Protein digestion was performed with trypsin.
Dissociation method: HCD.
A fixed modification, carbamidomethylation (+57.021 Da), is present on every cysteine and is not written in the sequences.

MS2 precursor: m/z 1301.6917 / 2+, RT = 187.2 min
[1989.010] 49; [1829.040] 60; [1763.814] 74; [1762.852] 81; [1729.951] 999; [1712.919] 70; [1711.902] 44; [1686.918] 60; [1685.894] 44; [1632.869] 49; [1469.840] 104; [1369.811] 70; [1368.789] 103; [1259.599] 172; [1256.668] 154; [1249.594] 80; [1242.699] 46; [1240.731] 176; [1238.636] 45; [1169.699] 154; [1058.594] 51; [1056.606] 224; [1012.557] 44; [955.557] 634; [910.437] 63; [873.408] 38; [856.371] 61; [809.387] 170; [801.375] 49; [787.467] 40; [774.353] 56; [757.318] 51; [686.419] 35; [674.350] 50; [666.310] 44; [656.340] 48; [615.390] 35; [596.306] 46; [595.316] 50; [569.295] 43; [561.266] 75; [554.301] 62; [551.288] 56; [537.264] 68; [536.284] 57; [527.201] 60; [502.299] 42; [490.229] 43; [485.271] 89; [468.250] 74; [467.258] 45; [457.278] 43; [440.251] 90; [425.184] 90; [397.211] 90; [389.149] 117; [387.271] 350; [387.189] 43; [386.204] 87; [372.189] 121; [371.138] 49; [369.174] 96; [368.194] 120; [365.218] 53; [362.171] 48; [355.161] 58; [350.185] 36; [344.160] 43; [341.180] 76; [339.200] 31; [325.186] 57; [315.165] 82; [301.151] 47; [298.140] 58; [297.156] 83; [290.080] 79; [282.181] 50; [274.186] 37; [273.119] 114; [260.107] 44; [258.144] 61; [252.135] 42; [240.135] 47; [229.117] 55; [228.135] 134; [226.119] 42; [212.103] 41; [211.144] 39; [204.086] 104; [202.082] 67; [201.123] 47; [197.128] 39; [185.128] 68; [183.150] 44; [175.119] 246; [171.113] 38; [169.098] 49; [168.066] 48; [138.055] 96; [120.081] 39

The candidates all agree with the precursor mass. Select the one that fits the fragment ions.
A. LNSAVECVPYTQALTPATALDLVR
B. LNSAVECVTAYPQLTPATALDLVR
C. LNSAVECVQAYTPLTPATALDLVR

LNSAVECVPYTQALTPATALDLVR, candidate A. The b and y ions that match come to 21 for A, 19 for B and 19 for C.

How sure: 99%
Ion assignments: 169.098 = internal PA | 171.113 = internal AV | 175.119 = y1 | 185.128 = internal AL | 197.128 = internal VP | 201.123 = internal VE-28 | 202.082 = internal NS | 228.135 = b2 | 229.117 = internal VE | 240.135 = internal SAV-18 | 258.144 = internal SAV | 260.107 = internal CV | 273.119 = internal NSA | 274.186 = y2 | 290.080 = internal EC | 297.156 = b3-18 | 298.140 = b3-17 | 301.151 = internal TQA | 315.165 = b3 | 341.180 = internal PATA | 344.160 = internal PYT-18 | 362.171 = internal PYT | 368.194 = b4-18 | 369.174 = b4-17 | 371.138 = internal VEC-18 | 372.189 = internal NSAV | 386.204 = b4 | 387.189 = internal SAVE | 387.271 = y3 | 389.149 = internal VEC | 457.278 = a5 | 467.258 = b5-18 | 468.250 = b5-17 | 485.271 = b5 | 490.229 = internal PYTQ | 502.299 = y4 | 561.266 = internal PYTQA | 569.295 = internal PATALD | 596.306 = b6-18 | 615.390 = y5 | 674.350 = internal PYTQAL | 686.419 = y6 | 757.318 = b7-17 | 774.353 = b7 | 787.467 = y7 | 873.408 = b8 | 955.557 = y9 | 1056.606 = y10 | 1169.699 = y11 | 1240.731 = y12 | 1368.789 = y13 | 1469.840 = y14 | 1712.919 = y16-17 | 1729.951 = y16 | 1829.040 = y17